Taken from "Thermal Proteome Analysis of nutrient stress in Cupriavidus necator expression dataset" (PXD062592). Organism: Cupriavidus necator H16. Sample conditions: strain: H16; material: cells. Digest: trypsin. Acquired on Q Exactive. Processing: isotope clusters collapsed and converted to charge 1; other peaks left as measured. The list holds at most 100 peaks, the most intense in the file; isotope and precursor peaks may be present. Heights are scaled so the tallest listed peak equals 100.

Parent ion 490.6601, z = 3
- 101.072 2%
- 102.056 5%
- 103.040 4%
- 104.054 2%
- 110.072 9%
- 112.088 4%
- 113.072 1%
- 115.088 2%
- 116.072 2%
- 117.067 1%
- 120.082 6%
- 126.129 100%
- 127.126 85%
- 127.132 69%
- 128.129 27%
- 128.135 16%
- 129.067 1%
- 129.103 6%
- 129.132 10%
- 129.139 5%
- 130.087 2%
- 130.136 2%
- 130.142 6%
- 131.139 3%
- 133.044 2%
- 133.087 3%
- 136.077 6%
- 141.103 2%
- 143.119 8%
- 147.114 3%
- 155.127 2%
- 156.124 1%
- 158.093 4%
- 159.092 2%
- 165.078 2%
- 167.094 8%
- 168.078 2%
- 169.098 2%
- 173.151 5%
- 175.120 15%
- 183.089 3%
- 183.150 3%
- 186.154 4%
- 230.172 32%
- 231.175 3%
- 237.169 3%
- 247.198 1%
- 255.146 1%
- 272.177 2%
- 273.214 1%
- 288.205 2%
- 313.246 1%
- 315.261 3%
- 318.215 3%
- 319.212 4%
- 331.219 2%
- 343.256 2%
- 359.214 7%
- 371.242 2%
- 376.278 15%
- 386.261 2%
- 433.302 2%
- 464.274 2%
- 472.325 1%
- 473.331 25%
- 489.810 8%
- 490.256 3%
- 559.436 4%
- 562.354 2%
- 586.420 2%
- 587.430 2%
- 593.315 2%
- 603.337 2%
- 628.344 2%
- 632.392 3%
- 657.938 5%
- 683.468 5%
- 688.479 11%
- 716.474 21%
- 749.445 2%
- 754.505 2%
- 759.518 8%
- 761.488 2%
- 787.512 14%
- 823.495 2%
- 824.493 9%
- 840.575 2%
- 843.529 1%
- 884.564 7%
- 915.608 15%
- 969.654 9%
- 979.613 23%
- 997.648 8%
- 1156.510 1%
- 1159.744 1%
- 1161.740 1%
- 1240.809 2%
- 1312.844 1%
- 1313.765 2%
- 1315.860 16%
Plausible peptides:
  [TMT6plex]-K[TMT6plex]EAPLPK[TMT6plex]	probable
Precursor error: -0.1 ppm; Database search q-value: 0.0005; Precursor neutral mass: 1468.958 Da; Order not fixed by the main ion series: K1-E2
Peak labels:
ion	m/z
immonium E	102.056
reporter	126.129
reporter	127.126
reporter	127.132
reporter	128.129
reporter	128.135
reporter	129.132
reporter	129.139
reporter	130.136
reporter	130.142
reporter	131.139
tag ion	230.172
tag ion isotope	231.175
y2++	237.169
y1	376.278
y2	473.331
a1	559.436
y3	586.420
y4	683.468
a2	688.479
b2	716.474
y5	754.505
a3	759.518
b3	787.512
b4	884.564
a5	969.654
b5	997.648